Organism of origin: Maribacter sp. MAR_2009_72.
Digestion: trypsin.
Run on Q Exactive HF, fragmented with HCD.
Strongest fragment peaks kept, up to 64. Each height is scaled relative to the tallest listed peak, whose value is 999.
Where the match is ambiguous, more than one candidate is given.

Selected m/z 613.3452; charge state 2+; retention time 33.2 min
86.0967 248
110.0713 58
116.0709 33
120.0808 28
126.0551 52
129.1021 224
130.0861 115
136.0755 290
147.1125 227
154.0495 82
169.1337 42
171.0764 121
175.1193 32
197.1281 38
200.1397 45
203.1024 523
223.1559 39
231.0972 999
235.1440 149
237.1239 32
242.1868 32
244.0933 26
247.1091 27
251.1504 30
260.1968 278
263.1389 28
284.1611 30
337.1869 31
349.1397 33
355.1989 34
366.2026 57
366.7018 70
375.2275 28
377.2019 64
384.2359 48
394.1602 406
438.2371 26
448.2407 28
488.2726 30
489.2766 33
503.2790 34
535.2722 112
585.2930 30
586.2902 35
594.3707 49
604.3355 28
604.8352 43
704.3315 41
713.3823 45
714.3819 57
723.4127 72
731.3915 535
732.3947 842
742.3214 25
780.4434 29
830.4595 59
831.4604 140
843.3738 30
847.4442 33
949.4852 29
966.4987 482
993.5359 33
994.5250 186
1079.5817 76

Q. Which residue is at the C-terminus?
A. Lysine (K).

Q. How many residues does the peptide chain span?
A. The peptide is 11 residues long.

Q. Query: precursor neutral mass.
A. A neutral mass of 1224.676 Da follows from (m/z − 1.00728) × 2.

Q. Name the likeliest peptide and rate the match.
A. RNLPIEGADLK
How sure: fairly high
Lower-ranked matches: none

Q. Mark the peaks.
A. 86.0967 immonium L/I, 129.1021 y1-H2O, 130.0861 y1-NH3, 147.1125 y1, 242.1868 y2-H2O, 244.0933 internal-GAD, 260.1968 y2, 375.2275 y3, 384.2359 b3, 503.2790 y5, 594.3707 b5, 604.8352 prec-NH3^2+, 723.4127 b6, 966.4987 b9, 1079.5817 b10

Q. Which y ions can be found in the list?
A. y1, y2, y3 and y5.